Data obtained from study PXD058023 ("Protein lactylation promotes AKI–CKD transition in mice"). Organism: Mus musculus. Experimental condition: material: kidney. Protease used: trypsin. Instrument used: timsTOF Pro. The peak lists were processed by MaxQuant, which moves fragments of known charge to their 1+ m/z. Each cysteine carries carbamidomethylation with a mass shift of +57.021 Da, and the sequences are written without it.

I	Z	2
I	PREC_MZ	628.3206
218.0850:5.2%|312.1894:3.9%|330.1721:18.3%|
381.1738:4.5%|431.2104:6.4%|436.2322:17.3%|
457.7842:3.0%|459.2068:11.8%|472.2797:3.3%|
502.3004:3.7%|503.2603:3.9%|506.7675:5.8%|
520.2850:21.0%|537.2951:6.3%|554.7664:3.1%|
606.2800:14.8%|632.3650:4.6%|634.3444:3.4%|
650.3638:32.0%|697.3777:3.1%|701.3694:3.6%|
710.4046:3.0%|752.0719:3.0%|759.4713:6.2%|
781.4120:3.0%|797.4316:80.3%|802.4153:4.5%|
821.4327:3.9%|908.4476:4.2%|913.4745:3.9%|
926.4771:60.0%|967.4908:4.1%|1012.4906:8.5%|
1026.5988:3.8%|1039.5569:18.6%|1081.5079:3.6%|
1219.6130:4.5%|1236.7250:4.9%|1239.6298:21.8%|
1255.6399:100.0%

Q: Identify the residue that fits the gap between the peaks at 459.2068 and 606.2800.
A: A residue mass of 147.0684, that of phenylalanine (F), matches the observed gap of 147.0732.

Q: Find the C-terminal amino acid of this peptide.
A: That is arginine (R).

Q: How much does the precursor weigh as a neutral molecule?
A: That works out to 1254.627 Da: (m/z − 1.00728) × 2.

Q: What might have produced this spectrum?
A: SELEFK[+86.0368]FNR (highly likely)

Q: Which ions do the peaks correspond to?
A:
1255.64	prec+
797.43	y(5)+
926.48	y(6)+
650.36	y(4)+
520.29	y(7)++
1039.56	y(7)+
330.17	b(3)+
436.23	y(3)+
606.28	b(5)+
459.21	b(4)+
967.49	b(7)+
1081.51	b(8)+